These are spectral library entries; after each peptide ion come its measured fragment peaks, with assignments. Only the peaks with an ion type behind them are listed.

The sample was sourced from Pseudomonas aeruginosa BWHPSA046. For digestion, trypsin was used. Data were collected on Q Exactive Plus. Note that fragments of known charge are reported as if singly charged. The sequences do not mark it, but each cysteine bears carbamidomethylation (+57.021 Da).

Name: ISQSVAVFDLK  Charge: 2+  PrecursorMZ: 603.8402
84.045 99 Imm-Q-NH3
84.082 100 Imm-K-NH3
86.097 999 Imm-L/I
101.072 154 Imm-Q
120.082 214 Imm-F
129.102 119 y_1-H2O
147.113 107 y_1
173.129 73 a_2
201.123 50 b_2
216.098 107 internal SQ
260.198 109 y_2
375.226 45 y_3
522.291 111 y_4
621.362 55 y_5
692.394 176 y_6
791.469 85 y_7
878.499 246 y_8
1093.577 136 y_10
Assignment confidence: 0.99

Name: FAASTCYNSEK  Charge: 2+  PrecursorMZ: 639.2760
120.081 999 Imm-F
129.102 73 y_1-H2O
133.043 63 Imm-C(cam)
136.076 77 Imm-Y
147.113 116 y_1
191.118 521 a_2
219.113 570 b_2
345.177 73 y_3-H2O
800.328 91 y_6
901.365 211 y_7
988.396 326 y_8
1059.430 436 y_9
Assignment confidence: 0.98

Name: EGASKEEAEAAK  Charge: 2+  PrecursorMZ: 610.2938
102.055 21 a_1
129.102 209 y_1-H2O
130.087 64 y_1-NH3
147.113 173 y_1
169.061 28 b_2-H2O
187.072 73 b_2
200.140 44 y_2-H2O
218.150 120 y_2
258.108 32 b_3
272.124 16 internal AEA
289.188 61 y_3
438.223 25 y_8++
489.268 26 y_5
517.262 59 y_10++
584.262 27 b_6-H2O
618.307 34 y_6
729.345 17 y_7-H2O
747.353 145 y_7
802.360 17 b_8
875.448 25 y_8
931.400 31 b_9
962.484 128 y_9
984.433 19 b_10-H2O
1073.482 31 b_11
1090.538 159 y_11
1219.581 999 prec
Assignment confidence: 0.99

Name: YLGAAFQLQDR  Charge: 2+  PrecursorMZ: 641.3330
101.072 116 Imm-Q
120.081 302 Imm-F
136.076 970 Imm-Y
175.119 233 y_1
242.150 54 internal QL
249.159 531 a_2
277.155 81 b_2
334.176 157 b_3
531.287 62 y_4
659.345 125 y_5
806.417 330 y_6
877.452 233 y_7
948.489 76 y_8
1005.508 999 y_9
Assignment confidence: 0.99